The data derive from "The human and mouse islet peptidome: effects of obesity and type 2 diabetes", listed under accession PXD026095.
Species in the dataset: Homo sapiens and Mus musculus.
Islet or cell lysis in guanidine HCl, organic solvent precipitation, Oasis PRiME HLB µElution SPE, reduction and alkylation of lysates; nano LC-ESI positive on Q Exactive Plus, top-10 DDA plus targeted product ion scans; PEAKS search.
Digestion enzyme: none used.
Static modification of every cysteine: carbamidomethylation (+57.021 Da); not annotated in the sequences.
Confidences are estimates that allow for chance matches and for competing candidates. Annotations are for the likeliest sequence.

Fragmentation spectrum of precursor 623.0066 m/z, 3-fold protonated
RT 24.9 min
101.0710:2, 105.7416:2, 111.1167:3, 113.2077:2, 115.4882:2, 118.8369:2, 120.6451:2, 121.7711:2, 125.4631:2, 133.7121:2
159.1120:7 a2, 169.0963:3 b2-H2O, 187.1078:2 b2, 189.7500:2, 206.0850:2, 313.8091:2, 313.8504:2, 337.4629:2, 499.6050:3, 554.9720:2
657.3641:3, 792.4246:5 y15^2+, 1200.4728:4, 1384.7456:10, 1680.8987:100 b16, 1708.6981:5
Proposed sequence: VSPLKPAPKMTRDTGTAP
P(correct): 60%
Alternative assignments: none of these [40%]